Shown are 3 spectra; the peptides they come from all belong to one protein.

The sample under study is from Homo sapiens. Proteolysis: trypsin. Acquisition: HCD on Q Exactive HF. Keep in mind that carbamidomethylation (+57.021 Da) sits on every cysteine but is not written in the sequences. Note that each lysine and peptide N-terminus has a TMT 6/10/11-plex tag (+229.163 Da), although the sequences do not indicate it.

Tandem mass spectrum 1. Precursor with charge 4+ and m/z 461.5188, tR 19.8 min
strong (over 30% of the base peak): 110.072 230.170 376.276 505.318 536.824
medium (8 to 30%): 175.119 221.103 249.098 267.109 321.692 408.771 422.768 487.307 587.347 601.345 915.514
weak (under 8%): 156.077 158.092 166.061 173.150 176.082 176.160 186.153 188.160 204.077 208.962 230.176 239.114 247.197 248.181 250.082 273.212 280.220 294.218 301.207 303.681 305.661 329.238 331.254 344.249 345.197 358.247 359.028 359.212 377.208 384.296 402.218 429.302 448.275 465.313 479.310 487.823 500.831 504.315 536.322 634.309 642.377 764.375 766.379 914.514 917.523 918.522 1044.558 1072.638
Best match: KQELDEHEK (99%)
Matched peaks: 110.072 imm(H), 230.170 intact tag, 239.114 int(EH-CO), 249.098 int(EH-H2O), 267.109 int(EH), 294.218 b1 2+, 321.692 y3 2+, 358.247 b2 2+, 376.276 y1, 377.208 y4-H2O 2+, 422.768 b3 2+, 479.310 b4 2+, 487.307 y2-H2O, 505.318 y2, 536.824 b5 2+, 601.345 b6 2+, 642.377 y3, 1072.638 b5

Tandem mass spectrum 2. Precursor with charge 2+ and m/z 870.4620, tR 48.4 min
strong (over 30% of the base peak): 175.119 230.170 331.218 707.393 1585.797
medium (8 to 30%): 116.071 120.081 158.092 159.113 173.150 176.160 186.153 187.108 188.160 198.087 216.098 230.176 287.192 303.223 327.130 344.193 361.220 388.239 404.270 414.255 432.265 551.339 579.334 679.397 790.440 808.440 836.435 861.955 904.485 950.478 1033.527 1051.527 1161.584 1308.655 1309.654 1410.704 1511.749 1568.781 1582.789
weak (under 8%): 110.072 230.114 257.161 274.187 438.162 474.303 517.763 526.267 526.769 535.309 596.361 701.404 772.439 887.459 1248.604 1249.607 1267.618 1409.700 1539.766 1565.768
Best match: TTFQENTQSISVR (99%)
Matched peaks: 120.081 imm(F), 158.092 y1-NH3, 159.113 int(SV-CO), 175.119 y1, 187.108 int(SV), 198.087 int(NT-H2O), 216.098 int(NT), 230.114 int(TQ), 230.170 intact tag, 257.161 y2-NH3, 274.187 y2, 303.223 a1, 331.218 b1, 344.193 y3-NH3, 361.220 y3, 404.270 a2, 414.255 b2-H2O, 432.265 b2, 474.303 y4, 551.339 a3, 579.334 b3, 679.397 a4, 707.393 b4, 772.439 y7-H2O, 790.440 y7, 808.440 a5, 836.435 b5, 887.459 y8-NH3, 904.485 y8, 950.478 b6, 1033.527 y9, 1051.527 b7, 1161.584 y10, 1248.604 b9-H2O, 1249.607 b9-H2O M+1, 1308.655 y11, 1309.654 y11 M+1, 1409.700 y12

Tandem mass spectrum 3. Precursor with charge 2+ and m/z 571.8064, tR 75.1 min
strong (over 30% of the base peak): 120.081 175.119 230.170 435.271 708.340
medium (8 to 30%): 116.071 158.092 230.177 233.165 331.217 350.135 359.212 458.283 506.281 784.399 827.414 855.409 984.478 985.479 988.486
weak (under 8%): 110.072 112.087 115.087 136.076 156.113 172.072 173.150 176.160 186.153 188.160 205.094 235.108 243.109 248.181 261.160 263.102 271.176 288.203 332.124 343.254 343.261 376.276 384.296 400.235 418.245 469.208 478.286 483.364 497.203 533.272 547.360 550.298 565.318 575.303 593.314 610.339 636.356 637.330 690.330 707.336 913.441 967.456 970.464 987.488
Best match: EFSDFIR (99%)
Matched peaks: 112.087 imm(R-NH3), 120.081 imm(F), 158.092 y1-NH3, 175.119 y1, 230.170 intact tag, 233.165 int(FI-CO), 235.108 int(FS), 261.160 int(FI), 263.102 int(DF), 271.176 y2-NH3, 288.203 y2, 331.217 a1, 332.124 int(FSD-H2O), 350.135 int(FSD), 359.212 b1, 418.245 y3-NH3, 435.271 y3, 478.286 a2, 497.203 int(FSDF), 506.281 b2, 533.272 y4-NH3, 550.298 y4, 565.318 a3, 575.303 b3-H2O, 593.314 b3, 637.330 y5, 690.330 b4-H2O, 708.340 b4, 784.399 y6, 827.414 a5, 855.409 b5

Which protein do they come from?
Structural maintenance of chromosomes flexible hinge domain-containing protein 1 (SMCHD1, A6NHR9).